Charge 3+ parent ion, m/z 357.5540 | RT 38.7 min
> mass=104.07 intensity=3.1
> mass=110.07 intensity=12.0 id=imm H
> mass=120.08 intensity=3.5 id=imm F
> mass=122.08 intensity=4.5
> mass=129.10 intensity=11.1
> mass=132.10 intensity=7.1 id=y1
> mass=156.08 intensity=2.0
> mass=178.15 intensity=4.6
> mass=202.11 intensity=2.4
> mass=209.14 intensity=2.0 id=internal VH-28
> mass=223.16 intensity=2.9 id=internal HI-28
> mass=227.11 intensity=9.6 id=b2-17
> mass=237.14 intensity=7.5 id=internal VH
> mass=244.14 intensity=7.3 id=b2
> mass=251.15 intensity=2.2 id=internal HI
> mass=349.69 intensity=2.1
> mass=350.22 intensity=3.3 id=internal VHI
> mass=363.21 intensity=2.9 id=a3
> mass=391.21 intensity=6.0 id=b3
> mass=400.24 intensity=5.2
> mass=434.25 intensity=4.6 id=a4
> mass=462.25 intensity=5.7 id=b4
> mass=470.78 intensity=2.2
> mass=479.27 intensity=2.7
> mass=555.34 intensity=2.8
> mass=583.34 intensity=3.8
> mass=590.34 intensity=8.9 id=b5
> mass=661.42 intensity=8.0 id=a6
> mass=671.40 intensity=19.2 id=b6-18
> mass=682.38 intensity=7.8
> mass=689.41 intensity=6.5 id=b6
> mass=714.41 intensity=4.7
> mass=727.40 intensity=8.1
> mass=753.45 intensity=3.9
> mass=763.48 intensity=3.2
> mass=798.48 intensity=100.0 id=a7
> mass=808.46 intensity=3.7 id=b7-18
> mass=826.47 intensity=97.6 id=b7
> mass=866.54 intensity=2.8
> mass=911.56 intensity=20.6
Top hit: SRFAKVHIL (high, 99%)
Mods: none | Precursor error: +0.5 ppm | Explained intensity: 77% | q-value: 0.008 | Species: Homo sapiens | Residues the ladder does not order: S1-R2

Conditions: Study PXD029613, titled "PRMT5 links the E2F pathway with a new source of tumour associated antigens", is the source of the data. Species: Homo sapiens. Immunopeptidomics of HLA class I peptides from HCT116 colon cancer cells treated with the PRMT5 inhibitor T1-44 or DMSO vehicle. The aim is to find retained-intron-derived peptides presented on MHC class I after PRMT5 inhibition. Sample details: strain: HCT116; material: colon cancer cells. The workflow contained no protease digestion step. Measurements were performed with Orbitrap Fusion Lumos as the instrument.